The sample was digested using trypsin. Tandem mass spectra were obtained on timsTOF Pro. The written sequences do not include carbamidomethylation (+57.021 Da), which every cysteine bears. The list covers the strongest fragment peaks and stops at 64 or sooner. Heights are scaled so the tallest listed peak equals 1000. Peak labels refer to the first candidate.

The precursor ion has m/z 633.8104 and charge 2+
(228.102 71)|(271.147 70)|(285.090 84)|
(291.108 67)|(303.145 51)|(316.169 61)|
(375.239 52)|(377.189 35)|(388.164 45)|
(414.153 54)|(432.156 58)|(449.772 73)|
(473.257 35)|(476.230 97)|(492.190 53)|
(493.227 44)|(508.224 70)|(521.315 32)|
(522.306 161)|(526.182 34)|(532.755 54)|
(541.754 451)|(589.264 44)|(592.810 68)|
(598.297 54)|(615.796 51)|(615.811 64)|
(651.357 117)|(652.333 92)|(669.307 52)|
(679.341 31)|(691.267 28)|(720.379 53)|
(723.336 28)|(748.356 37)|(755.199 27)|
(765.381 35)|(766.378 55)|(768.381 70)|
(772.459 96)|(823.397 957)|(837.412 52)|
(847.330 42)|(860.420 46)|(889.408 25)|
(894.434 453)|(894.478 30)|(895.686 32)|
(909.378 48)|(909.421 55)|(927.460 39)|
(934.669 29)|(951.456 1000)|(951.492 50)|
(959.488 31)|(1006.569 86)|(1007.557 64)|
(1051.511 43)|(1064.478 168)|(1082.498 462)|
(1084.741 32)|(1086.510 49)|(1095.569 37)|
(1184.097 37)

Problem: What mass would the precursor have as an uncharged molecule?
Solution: 1265.606 Da, calculated as (m/z − 1.00728) × 2.

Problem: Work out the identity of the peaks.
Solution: 951.456: y9, 823.397: y7, 1082.498: y10, 894.434: y8, 541.754: y10^2, 1064.478: y10-H2O, 522.306: y4, 651.357: y5, 476.230: y9^2, 316.169: b3, 766.378: y6, 532.755: y10-H2O^2, 598.297: y11^2, 375.239: y3, 748.356: y6-H2O

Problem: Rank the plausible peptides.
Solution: ALMGAGDEFVTR
Certainty: near certain, 99%

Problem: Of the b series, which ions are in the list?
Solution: b3.